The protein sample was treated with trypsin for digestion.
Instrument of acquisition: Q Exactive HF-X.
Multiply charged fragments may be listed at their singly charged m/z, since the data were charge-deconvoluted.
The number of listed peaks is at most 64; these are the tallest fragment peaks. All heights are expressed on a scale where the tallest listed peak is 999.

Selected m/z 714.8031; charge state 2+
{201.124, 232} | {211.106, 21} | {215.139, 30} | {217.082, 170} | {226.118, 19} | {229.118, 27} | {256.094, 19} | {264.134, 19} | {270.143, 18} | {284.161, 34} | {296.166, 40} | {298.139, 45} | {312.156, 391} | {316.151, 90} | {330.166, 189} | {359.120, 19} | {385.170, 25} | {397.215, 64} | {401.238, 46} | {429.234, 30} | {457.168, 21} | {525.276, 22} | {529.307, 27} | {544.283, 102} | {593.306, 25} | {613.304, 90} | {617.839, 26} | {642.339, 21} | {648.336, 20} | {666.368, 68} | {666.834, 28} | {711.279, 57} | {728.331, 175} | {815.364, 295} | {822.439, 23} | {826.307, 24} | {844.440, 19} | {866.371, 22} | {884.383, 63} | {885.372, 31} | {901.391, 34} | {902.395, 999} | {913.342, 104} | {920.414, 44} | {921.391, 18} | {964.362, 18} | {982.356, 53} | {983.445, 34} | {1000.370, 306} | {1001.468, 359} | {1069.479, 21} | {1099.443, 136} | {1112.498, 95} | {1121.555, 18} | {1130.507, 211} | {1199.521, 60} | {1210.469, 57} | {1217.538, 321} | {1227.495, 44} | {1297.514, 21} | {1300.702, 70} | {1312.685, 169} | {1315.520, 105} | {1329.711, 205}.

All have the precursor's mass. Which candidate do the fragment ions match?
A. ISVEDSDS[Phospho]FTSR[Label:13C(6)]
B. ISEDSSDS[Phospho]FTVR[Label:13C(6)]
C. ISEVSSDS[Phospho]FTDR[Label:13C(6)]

C, i.e. ISEVSSDS[Phospho]FTDR[Label:13C(6)]. Totals of matched b and y ions: 7 for A, 4 for B and 13 for C.

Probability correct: 0.99
Fragment assignments: 201.124 -> b2, 211.106 -> int EV-H2O, 217.082 -> int SE, 229.118 -> int EV, 296.166 -> y2, 298.139 -> int SEV-H2O, 312.156 -> b3-H2O, 316.151 -> int SEV, 330.166 -> b3, 397.215 -> y3, 401.238 -> a4, 429.234 -> b4, 457.168 -> y7++, 544.283 -> y4, 613.304 -> y5-H3PO4, 711.279 -> y5, 728.331 -> y6-H3PO4, 815.364 -> y7-H3PO4, 826.307 -> y6, 902.395 -> y8-H3PO4, 913.342 -> y7, 982.356 -> y8-H2O, 1000.370 -> y8, 1001.468 -> y9-H3PO4, 1099.443 -> y9, 1130.507 -> y10-H3PO4, 1210.469 -> y10-H2O, 1217.538 -> y11-H3PO4, 1297.514 -> y11-H2O, 1315.520 -> y11